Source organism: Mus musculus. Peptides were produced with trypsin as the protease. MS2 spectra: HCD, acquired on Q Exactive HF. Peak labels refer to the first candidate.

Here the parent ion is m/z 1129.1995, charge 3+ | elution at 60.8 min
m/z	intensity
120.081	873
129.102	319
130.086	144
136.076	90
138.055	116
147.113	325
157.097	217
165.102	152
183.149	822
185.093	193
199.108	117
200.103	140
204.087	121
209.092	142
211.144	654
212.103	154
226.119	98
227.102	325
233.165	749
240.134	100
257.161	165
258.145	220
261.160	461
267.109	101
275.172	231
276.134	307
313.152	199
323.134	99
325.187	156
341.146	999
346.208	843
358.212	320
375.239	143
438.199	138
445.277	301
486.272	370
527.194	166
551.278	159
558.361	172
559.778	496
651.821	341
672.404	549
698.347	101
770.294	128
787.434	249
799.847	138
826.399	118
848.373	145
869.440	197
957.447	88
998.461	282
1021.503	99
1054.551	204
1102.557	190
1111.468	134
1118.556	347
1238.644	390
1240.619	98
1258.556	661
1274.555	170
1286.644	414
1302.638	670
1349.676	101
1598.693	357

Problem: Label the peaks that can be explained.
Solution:
147.113	y1+ +K
275.172	y2+ +Q
346.208	y3+ +A
445.277	y4+ +V
558.361	y5+ +L
672.404	y6+ +N
787.434	y7+ +N[Deamidated]
1021.503	y9+ +SM[Oxidation]
1118.556	y10+ +P
559.778	y10++
1302.638	y12+ +PS
651.821	y12++
261.160	b2+ +FI
1258.556	b10+
1598.693	b13+ +PEN
799.847	b13++
848.373	b14++ +P
129.102	y1-H2O+
130.086	y1-NH3+
257.161	y2-H2O+
258.145	y2-NH3+
1054.551	y10-CH4SO+
1238.644	y12-CH4SO+
233.165	a2+
157.097	internal-PS-CO
183.149	internal-PL-CO
185.093	internal-PS
199.108	internal-EP-CO
200.103	internal-AQ
209.092	internal-EP-H2O
211.144	internal-PL
212.103	internal-NP
226.119	internal-QP
227.102	internal-EP
267.109	internal-HE
276.134	internal-FQ
313.152	internal-QPS
323.134	internal-PEN-H2O
325.187	internal-NPL
341.146	internal-PEN
358.212	internal-PLF
438.199	internal-PENP
486.272	internal-PLFQ
527.194	internal-HEME
551.278	internal-PENPL
698.347	internal-PENPLF
120.081	imm(F)

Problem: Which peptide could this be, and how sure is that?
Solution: FILDGWHEMEPENPLFQPSPSM[Oxidation]N[Deamidated]NLVAQK
P(correct): 90%
Also possible: FILDGWHEMEPENPLFQPSPSM[Oxidation]NN[Deamidated]LVAQK (5%)
Positional isomers that this scan does not fully resolve.

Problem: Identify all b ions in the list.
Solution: b2, b10, b13 and b14.

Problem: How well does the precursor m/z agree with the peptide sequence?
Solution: The theoretical value, m/z 1129.2004, yields a relative error of -0.8 ppm.

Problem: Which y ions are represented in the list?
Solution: y1, y2, y3, y4, y5, y6, y7, y9, y10 and y12.

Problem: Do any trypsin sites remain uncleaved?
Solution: No site was missed.